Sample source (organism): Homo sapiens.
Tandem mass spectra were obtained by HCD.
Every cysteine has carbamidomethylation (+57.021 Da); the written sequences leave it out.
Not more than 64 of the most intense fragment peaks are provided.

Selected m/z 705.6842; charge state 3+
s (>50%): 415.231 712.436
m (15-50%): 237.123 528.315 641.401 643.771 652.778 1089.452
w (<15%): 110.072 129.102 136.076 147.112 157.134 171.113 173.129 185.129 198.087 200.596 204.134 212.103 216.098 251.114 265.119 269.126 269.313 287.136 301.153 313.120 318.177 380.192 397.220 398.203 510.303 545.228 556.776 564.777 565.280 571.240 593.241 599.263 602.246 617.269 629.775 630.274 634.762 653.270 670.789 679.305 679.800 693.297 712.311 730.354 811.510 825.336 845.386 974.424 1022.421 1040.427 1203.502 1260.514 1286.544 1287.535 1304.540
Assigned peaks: imm. H (110.072); y(1)-H2O (129.102); imm. Y (136.076); y(1) (147.112); int AL-CO (157.134); int VA (171.113); int AL (185.129); int NT-H2O (198.087); y(2) (204.134); int PN (212.103); int NT (216.098); a(2) (237.123); b(2) (265.119); int PNG (269.126); y(3)-NH3 (301.153); y(3) (318.177); y(4)-H2O (397.220); y(4)-NH3 (398.203); y(4) (415.231); y(5) (528.315); b(9)(2+) (545.228); b(10)-H2O(2+) (593.241); b(5)-H2O (599.263); b(10)(2+) (602.246); b(5) (617.269); y(6) (641.401); b(11)-H2O(2+) (643.771); b(11)(2+) (652.778); b(12)-H2O(2+) (693.297); y(7) (712.436); b(6) (730.354); y(8) (811.510); b(7) (845.386); b(8) (974.424); b(9) (1089.452); b(10) (1203.502); b(11) (1304.540)
Suggested sequence: TYNTHIDEDNTVALLPNGK
ID confidence: 99%
Molecular formula: C91H143N25O33; Intensity explained: 80%; Bond coverage: 15 of 18; Taxon: Homo sapiens; Precursor neutral mass: 2114.031 Da; Order not fixed by the main ion series: T1-Y2, N3-H5